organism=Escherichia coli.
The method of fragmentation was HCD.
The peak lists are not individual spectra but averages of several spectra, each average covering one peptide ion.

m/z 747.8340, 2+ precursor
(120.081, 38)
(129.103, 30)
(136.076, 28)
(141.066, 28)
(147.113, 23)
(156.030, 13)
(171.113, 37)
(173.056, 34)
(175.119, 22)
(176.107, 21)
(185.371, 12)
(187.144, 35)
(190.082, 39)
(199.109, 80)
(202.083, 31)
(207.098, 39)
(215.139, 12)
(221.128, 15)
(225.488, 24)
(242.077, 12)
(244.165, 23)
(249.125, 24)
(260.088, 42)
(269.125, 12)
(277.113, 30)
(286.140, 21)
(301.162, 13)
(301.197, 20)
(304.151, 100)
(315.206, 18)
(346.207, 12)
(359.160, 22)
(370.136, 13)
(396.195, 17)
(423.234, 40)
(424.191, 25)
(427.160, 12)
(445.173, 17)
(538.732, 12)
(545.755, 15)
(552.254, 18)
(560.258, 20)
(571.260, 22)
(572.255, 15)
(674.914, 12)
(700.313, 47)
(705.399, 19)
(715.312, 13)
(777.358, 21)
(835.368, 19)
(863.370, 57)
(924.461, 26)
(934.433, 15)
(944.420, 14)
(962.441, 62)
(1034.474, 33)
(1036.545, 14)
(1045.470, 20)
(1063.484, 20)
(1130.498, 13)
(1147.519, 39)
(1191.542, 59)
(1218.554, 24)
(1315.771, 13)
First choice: GGTAHFEYVAGGASNG
Probability: 0.99
PTMs: none
Monoisotopic mass: 1493.6535 Da
Explained intensity: 38%
Bonds covered: 9 of 15
Protein: 6,7-dimethyl-8-ribityllumazine synthase (ribE, P61714)
Position in protein: 85-100
Species: Escherichia coli
Order not shown by the fragments: G1-H5, A10-G11, N15-G16
Fragment ions: 120.081 immonium F; 136.076 immonium Y; 173.056 y2-NH3; 190.082 y2; 260.088 y3-NH3; 269.125 b4-H2O; 277.113 y3; 396.195 a5; 424.191 b5; 445.173 y6-NH3; 545.755 b11 2+; 571.260 b6; 572.255 b6 isotope; 700.313 b7; 777.358 y9-H2O; 835.368 a8; 863.370 b8; 934.433 a9; 944.420 b9-H2O; 962.441 b9; 1147.519 b12; 1218.554 b13